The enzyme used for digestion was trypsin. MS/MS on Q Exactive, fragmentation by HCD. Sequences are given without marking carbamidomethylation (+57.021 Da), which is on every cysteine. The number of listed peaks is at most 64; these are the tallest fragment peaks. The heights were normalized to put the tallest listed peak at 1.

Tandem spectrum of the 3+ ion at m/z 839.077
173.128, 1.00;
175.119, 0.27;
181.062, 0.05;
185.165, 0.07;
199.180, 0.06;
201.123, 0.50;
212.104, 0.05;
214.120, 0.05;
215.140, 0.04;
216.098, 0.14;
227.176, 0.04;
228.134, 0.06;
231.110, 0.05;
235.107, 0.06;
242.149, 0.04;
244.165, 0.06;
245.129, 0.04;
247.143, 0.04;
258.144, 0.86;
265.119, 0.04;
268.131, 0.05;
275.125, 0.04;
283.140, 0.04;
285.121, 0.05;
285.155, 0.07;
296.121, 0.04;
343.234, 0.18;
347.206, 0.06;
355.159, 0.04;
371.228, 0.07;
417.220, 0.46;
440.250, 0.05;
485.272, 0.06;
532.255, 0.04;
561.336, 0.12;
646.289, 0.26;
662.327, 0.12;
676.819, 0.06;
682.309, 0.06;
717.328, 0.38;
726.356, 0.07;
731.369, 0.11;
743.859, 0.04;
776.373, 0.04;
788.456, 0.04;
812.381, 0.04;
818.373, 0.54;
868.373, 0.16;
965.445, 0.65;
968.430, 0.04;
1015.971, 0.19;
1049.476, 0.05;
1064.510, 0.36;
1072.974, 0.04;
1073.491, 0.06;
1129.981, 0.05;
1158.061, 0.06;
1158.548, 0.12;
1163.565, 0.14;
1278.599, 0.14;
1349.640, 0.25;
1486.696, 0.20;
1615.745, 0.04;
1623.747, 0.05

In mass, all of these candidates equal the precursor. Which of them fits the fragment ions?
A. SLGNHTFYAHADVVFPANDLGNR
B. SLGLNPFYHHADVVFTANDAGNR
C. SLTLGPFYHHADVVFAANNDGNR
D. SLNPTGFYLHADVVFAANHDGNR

Selected: B, SLGLNPFYHHADVVFTANDAGNR. Number of matched b and y ions: 4 for A, 23 for B, 4 for C and 4 for D.

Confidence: 0.99
Assignments: 173.128 is a2, 175.119 is y1, 201.123 is b2, 212.104 is int. NP, 228.134 is int. LN, 245.129 is int. PF, 247.143 is int. VF, 258.144 is b3, 275.125 is int. HH, 285.155 is int. GLN, 343.234 is a4, 371.228 is b4, 417.220 is y4, 485.272 is b5, 532.255 is y5, 646.289 is y6, 676.819 is b12++, 682.309 is int. PFYHH, 717.328 is y7, 726.356 is b13++, 743.859 is y14++, 812.381 is y15++, 818.373 is y8, 965.445 is y9, 1015.971 is y18++, 1064.510 is y10, 1158.061 is y21++, 1163.565 is y11, 1278.599 is y12, 1349.640 is y13, 1486.696 is y14, 1623.747 is y15